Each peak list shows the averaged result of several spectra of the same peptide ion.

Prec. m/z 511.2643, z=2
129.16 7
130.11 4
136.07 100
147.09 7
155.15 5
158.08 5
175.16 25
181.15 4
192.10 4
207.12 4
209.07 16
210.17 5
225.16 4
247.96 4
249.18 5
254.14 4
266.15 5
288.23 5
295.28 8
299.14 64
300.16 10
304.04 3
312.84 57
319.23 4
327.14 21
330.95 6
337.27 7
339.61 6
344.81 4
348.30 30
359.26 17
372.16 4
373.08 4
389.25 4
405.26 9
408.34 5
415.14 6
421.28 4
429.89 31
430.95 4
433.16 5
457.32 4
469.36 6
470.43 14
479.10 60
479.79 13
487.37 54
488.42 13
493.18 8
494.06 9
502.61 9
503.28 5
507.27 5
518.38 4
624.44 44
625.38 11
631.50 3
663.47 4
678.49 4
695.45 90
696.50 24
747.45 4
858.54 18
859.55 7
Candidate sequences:
  YYAHQALR (secure, 99%)
Mods: none
Chemical formula: C47H68N14O12
Share of listed intensity explained: 58%
Stretches of unproven order: none
Fragment matches: 158.08 = y1-NH3, 175.16 = y1, 288.23 = y2, 299.14 = a2, 312.84 = y5^2, 327.14 = b2, 348.30 = y6^2, 359.26 = y3, 429.89 = y7^2, 469.36 = y4-H2O, 487.37 = y4, 488.42 = y4 isotope, 502.61 = prec-H2O^2, 507.27 = a4, 624.44 = y5, 625.38 = y5 isotope, 663.47 = b5, 678.49 = y6-NH3, 695.45 = y6, 696.50 = y6 isotope, 858.54 = y7, 859.55 = y7 isotope

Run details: The specimen is from Zea mays. Which fragmentation method? HCD. Fragment m/z values are accurate only to about 0.5.